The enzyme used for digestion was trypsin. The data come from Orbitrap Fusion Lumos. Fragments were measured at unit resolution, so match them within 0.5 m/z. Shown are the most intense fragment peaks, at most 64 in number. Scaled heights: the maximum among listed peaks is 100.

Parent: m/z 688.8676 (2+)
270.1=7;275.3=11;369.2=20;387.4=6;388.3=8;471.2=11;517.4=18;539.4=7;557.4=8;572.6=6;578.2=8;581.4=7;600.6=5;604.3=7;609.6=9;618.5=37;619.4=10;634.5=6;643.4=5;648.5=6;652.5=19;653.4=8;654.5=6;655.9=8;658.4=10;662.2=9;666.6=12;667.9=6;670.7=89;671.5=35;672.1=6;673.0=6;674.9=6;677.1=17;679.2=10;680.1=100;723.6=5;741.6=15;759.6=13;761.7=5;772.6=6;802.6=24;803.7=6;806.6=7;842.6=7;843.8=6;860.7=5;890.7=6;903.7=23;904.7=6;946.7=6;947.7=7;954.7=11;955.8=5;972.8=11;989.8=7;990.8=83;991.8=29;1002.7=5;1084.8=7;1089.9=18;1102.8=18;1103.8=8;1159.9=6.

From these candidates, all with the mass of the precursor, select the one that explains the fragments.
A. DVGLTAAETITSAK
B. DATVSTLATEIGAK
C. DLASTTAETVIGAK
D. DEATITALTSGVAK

B, namely DATVSTLATEIGAK. Matched b and y ions stand at 3 for A, 14 for B, 9 for C and 2 for D.

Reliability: almost certain, 99%
Fragment ions: 680.1 [parent-H2O++] | 990.8 [y10] | 618.5 [y6] | 991.8 [y10 isotope] | 802.6 [y8] | 903.7 [y9] | 517.4 [y5] | 1089.9 [y11] | 1102.8 [b11] | 741.6 [b8-H2O] | 759.6 [b8] | 275.3 [y3] | 972.8 [y10-H2O] | 619.4 [y6 isotope] | 1103.8 [b11 isotope] | 557.4 [b6-H2O] | 1084.8 [b11-H2O] | 842.6 [b9-H2O] | 989.8 [b10] | 387.4 [b4] | 803.7 [y8 isotope] | 904.7 [y9 isotope] | 1159.9 [b12] | 600.6 [y6-H2O] | 860.7 [b9]